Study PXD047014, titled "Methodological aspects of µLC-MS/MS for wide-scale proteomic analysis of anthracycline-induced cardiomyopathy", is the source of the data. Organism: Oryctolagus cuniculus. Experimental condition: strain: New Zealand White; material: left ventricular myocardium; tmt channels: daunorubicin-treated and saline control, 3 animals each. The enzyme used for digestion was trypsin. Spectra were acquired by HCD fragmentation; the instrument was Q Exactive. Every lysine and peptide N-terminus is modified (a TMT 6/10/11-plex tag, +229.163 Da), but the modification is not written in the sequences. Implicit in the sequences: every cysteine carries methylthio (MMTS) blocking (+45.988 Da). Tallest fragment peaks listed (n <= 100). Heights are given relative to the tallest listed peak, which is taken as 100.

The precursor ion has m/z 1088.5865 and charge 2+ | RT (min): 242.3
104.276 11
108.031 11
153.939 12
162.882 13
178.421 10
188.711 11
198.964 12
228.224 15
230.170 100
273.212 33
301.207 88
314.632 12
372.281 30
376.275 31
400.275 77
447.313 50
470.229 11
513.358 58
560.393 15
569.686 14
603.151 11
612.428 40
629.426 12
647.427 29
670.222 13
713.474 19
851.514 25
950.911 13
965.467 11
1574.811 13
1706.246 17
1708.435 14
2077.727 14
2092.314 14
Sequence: AVLVTGCDSGFGFSLAK [99%]
Modifications: only the fixed ones
Formula: C92[13C]8H160N20[15N]2O27S2
Theoretical neutral mass: 2175.1474 Da
Backbone bonds with an ion: 10 of 16
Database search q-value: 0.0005
Order not fixed by the main ion series: G6-F11, G12-F13
Ion assignments: 230.170 -> intact tag, 273.212 -> a1, 301.207 -> b1, 372.281 -> a2, 376.275 -> y1, 400.275 -> b2, 447.313 -> y2, 513.358 -> b3, 560.393 -> y3, 612.428 -> b4, 647.427 -> y4, 713.474 -> b5, 851.514 -> y6